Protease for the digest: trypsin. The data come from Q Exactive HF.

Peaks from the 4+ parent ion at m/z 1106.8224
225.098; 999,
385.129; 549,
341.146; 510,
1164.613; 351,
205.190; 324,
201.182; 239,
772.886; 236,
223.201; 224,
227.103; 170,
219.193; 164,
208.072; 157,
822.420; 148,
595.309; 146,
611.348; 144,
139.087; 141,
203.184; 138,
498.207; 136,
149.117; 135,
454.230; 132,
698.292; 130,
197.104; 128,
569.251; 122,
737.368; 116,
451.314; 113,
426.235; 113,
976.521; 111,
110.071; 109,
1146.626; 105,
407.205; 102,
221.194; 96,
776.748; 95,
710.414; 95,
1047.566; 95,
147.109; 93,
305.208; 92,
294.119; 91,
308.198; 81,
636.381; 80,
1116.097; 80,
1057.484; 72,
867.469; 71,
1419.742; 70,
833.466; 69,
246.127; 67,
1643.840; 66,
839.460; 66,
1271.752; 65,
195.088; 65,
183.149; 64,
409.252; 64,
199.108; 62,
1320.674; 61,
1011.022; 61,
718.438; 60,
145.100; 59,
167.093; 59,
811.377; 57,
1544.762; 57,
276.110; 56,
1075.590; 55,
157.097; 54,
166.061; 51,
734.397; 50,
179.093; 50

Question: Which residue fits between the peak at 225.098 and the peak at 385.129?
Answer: Observed 160.031, residue mass 160.031, matched to cysteine (C) with carbamidomethylation.

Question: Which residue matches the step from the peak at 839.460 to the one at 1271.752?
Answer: Subtraction gives 432.292, which matches the residue mass of lysine (K) with an iTRAQ 8-plex tag (432.300).

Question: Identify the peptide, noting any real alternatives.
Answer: SHC(cam)IAEIDK(itraq8)DAVPENLPPLTADFAEDK(itraq8)EVC(cam)K(itraq8)
ID confidence: near certain

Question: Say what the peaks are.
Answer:
mz,ion
110.071,Imm-H
197.104,a2
199.108,PE-CO internal
225.098,b2
227.103,PE internal
308.198,LPP internal
341.146,PEN internal
385.129,b3
451.314,y1
454.230,PENL internal
498.207,b4
569.251,b5
595.309,PPLTAD internal
611.348,y2
636.381,y5++
698.292,b6
710.414,y3
718.438,K(itraq8)DAV internal
734.397,DK(itraq8)DA internal
737.368,b10++
772.886,b11++
776.748,y15+++
811.377,b7
822.420,b12++
839.460,y4
867.469,y9++
1011.022,y12++
1116.097,y14++
1164.613,y15++
1271.752,y5
1544.762,b11
1643.840,b12